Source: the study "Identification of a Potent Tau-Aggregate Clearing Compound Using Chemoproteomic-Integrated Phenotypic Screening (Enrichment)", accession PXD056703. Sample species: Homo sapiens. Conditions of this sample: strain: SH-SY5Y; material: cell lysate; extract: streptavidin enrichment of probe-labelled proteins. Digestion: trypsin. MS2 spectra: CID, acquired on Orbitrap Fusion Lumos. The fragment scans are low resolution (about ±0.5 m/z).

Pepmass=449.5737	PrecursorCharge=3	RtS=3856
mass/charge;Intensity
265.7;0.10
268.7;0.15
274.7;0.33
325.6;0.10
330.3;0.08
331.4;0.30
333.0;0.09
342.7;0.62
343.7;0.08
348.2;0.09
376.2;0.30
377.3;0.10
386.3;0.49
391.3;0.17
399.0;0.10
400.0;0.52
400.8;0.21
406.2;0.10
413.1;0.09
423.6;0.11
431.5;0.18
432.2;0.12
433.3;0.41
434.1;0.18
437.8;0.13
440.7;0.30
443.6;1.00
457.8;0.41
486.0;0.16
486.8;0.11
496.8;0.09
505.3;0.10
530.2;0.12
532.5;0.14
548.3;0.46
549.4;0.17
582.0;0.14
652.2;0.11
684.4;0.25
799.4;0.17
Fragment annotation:
376.2,y1 +K(tmt)
433.3,y2 +G
548.3,y3 +D
274.7,y3++
348.2,y4++ +F
582.0,y8++
652.2,b6
799.4,b7 +F
400.0,b7++
457.8,b8++ +D
530.2,y3-H2O
391.3,b7-H2O++
443.6,precursor-H2O+++
377.3,y1 iso1
549.4,y3 iso1
Putative peptide: ALHGSWFDGK(tmt)
Probability: 98%
Calculated monoisotopic mass: 1345.6982 Da
Precursor mass error: +0.8 ppm
Share of listed intensity explained: 51%
Cleavages seen: 5 of 9
Precursor neutral mass: 1345.699 Da
Stretches of unproven order: A1-L2, H3-W6